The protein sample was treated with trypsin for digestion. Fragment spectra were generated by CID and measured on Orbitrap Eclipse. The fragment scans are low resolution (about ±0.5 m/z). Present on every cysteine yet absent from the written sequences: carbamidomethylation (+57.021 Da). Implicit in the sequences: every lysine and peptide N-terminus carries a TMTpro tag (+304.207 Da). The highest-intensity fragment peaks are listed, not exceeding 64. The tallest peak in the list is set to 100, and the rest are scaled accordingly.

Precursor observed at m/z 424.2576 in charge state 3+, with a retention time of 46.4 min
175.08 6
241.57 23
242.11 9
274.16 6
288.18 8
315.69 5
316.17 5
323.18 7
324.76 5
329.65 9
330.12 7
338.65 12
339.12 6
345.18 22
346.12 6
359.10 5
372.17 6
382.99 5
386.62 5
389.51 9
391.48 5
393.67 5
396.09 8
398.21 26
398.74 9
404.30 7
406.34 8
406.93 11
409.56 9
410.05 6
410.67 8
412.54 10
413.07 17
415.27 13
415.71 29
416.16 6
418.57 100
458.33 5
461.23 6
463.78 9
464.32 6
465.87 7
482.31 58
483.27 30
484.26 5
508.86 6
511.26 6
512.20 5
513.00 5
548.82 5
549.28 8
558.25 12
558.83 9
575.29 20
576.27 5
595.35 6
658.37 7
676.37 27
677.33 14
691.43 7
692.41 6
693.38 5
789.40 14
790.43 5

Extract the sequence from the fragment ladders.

Converting the precursor at m/z 424.2576 (3+) to neutral mass gives 1269.751 Da.

y ions in order from the C-terminus, measured from water plus a proton (19.018):
y1 175.08: +156.06 = R
y2 274.16: +99.08 = V
y3 345.18: +71.02 = A
y4 482.31: +137.13 = H
y5 595.35: +113.04 = L/I
From the last y ion to the whole peptide (MH+): 675.41 = an unassigned stretch

b-ion ladder, read starting at the N-terminus, from a single proton (1.007):
b1 404.30: +403.29 = V with the terminal +304.21
b2 461.23: +56.93 = G
b3 575.29: +114.06 = N
b4 676.37: +101.08 = T
b5 789.40: +113.03 = L/I

Record: peptide VGNTLHAVR, matched; mass 1269.748 Da, calculated. The steps do not tell L from I, so the letters chosen there are not shown by the ladders.

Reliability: very strong
Identified fragments:
175.08 y_1
241.57 y_4++
274.16 y_2
329.65 b_4-H2O++
338.65 b_4++
345.18 y_3
404.30 b_1
418.57 p-H2O+++
461.23 b_2
463.78 b_6++
482.31 y_4
549.28 b_8++
558.25 b_3-NH3
575.29 b_3
576.27 b_3 isotope
595.35 y_5
658.37 b_4-H2O
676.37 b_4
677.33 b_4 isotope
789.40 b_5
790.43 b_5 isotope